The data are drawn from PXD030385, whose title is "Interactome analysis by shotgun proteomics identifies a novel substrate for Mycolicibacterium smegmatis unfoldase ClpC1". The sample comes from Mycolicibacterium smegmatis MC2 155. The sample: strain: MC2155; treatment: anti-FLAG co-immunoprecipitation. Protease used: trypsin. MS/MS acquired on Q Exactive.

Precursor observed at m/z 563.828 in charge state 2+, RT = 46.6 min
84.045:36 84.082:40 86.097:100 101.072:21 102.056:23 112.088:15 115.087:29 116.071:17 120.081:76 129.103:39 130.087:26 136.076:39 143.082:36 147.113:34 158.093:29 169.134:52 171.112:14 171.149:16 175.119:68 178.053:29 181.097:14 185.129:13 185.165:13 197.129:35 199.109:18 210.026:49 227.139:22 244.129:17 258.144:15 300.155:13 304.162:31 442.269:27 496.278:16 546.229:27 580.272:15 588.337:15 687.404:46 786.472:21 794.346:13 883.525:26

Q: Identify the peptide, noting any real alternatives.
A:
1. AATPVVEALQK: 99%

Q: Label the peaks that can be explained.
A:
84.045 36 immonium E-H2O
84.082 40 immonium K-NH3
86.097 100 immonium L/I
101.072 21 immonium Q
102.056 23 immonium E
112.088 15 n/a
115.087 29 a2
116.071 17 n/a
120.081 76 n/a
129.103 39 y1-H2O
130.087 26 y1-NH3
136.076 39 n/a
143.082 36 b2
147.113 34 y1
158.093 29 n/a
169.134 52 n/a
171.112 14 n/a
171.149 16 n/a
175.119 68 n/a
178.053 29 n/a
181.097 14 n/a
185.129 13 n/a
185.165 13 n/a
197.129 35 n/a
199.109 18 n/a
210.026 49 n/a
227.139 22 n/a
244.129 17 b3
258.144 15 y2-NH3
300.155 13 VEA internal
304.162 31 n/a
442.269 27 y8++
496.278 16 PVVEA internal
546.229 27 n/a
580.272 15 n/a
588.337 15 y5
687.404 46 y6
786.472 21 y7
794.346 13 n/a
883.525 26 y8

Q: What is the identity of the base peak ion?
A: The peak at m/z 86.097 comes from immonium L/I, that is, the immonium ion of leucine or isoleucine.